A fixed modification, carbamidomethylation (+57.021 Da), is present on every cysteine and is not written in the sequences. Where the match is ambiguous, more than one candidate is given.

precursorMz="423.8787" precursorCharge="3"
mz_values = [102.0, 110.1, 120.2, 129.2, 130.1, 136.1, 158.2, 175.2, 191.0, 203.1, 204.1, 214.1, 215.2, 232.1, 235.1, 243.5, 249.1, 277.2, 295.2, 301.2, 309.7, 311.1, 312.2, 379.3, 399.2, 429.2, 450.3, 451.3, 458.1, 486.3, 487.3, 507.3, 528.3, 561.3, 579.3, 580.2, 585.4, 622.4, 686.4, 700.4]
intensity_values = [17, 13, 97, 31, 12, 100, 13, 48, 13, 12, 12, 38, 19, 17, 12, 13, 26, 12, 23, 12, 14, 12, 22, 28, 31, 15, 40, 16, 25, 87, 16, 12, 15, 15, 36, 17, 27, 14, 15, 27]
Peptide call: GDKQVYEAFGR
Confidence in the match: 99%
Not ruled out: -
Modifications: none; Theoretical neutral mass: 1268.6149 Da; Error: -0.5 ppm; Bonds covered: 8 of 10; Protein match: Transmembrane protein (TGME49_258870, S8F787); Protein positions: 306-316; Precursor neutral mass: 1268.614 Da
Labelled peaks: 175.2 y1; 232.1 y2; 379.3 y3; 450.3 y4; 579.3 y5; 301.2 b3; 429.2 b4; 528.3 b5; 214.1 y2-H2O; 561.3 y5-H2O; 120.2 imm(F); 136.1 imm(Y); 451.3 y4+i; 580.2 y5+i

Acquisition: Species: Toxoplasma gondii. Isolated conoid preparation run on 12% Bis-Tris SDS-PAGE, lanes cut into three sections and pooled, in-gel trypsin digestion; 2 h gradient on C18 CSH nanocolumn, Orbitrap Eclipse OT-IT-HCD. Protease for the digest: trypsin. Measured on Orbitrap Eclipse. Fragment tolerance: 0.5 m/z.